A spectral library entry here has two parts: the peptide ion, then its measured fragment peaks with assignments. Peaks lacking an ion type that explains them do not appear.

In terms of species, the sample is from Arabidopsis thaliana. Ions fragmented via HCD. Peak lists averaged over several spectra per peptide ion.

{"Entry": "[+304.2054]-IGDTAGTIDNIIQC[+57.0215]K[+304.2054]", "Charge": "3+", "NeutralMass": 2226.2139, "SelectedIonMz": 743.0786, "ions": {"418.288": [92, "b1"], "451.313": [100, "y1"], "590.335": [63, "b3"], "611.343": [43, "y2"], "691.385": [46, "b4"], "722.380": [41, "y3-17"], "762.410": [46, "b5"], "819.443": [73, "b6"]}}
Posterior probability: 99%

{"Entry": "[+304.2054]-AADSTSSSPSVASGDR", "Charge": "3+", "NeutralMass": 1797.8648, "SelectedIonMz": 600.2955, "ions": {"175.118": [71, "y1"], "260.088": [15, "internal SGD"], "284.158": [22, "internal PSV"], "305.207": [17, "whole tag"], "376.245": [100, "b1"], "434.202": [19, "y4"], "447.284": [39, "b2"], "488.213": [17, "y5-17"], "505.236": [43, "y5"], "562.310": [97, "b3"], "604.302": [33, "y6"], "631.325": [42, "b4-18"], "649.341": [35, "b4"], "691.336": [73, "y7"], "732.376": [18, "b5-18"], "788.387": [60, "y8"], "875.406": [19, "y9"]}}
Posterior probability: 99%